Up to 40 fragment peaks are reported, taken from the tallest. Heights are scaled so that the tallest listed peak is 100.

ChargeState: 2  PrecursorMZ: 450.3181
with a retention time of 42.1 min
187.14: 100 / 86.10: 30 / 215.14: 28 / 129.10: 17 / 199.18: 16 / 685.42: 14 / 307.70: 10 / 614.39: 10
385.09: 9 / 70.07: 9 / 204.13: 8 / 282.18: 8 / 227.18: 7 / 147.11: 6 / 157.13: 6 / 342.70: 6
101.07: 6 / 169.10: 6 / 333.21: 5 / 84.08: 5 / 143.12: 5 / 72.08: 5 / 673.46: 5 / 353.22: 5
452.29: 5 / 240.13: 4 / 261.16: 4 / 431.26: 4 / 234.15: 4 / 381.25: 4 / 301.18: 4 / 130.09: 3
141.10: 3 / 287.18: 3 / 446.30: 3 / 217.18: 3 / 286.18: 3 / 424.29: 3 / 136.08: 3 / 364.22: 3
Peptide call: LLLAIKTK
Probability: 90%
Modifications: none
Elemental formula: C43H82N10O10
Mass error: +0.1 ppm
Intensity explained: 23%
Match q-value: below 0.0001
From protein: E3 ubiquitin-protein ligase UBR5 (Ubr5, Q80TP3)
Species: Mus musculus
Fragment matches: y(1) = 147.11, y(6) = 673.46, b(2) = 227.18, y(1)-H2O = 129.10, y(1)-NH3 = 130.09, a(2) = 199.18, immonium K-NH3 = 84.08, immonium L/I = 86.10
Further peaks fit a co-eluting peptide: TIAPALVSK, 2+, precursor 450.28. Ions: b(2) = 215.14, y(2) = 234.15, b(3) = 286.18, y(3) = 333.21, y(4) = 446.30, y(6) = 614.39, y(7) = 685.42

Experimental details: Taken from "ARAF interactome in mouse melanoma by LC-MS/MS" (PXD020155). Derived from Mus musculus. Recorded for this sample: strain: NRAS-mutated mouse melanoma cells; material: cultured melanoma cells; medium: HAM F-12 with 10% fetal bovine serum; extract: anti-ARAF immunoprecipitation, on-bead tryptic digest. Digestion enzyme: trypsin. Instrument = Q Exactive HF-X; fragmentation = HCD.